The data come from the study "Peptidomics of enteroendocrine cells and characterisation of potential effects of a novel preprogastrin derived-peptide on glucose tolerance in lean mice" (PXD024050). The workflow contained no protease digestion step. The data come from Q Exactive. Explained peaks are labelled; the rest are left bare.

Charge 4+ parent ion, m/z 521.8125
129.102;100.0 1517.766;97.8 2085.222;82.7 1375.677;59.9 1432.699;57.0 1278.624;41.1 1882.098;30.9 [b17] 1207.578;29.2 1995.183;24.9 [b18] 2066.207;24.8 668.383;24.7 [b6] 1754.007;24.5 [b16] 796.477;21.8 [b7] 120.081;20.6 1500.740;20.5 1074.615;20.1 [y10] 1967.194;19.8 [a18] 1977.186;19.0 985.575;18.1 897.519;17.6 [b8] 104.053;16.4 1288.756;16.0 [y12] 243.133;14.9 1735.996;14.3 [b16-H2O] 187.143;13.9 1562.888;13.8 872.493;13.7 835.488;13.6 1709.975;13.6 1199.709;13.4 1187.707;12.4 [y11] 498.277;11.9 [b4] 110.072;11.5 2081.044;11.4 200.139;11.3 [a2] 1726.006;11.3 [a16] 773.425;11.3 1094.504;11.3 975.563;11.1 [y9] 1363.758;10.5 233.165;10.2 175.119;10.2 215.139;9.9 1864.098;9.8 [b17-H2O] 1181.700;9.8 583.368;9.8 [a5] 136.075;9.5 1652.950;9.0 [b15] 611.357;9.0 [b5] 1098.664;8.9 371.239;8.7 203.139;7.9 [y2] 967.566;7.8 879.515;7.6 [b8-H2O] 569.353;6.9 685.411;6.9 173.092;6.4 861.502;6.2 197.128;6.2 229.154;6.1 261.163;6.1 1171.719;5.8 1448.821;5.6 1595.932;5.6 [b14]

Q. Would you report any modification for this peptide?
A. No, none to report.

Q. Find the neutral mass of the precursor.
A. It comes to 2083.221 Da, via (m/z − 1.00728) × 4.

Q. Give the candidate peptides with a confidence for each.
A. NIRNIGKTLVTRTQGTKIA [very strong, 99%]

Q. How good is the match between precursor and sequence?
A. m/z (calc) = 521.8129; error = -0.8 ppm.

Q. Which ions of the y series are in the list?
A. y2, y9, y10, y11 and y12.

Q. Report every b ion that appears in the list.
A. b4, b5, b6, b7, b8, b14, b15, b16, b17 and b18.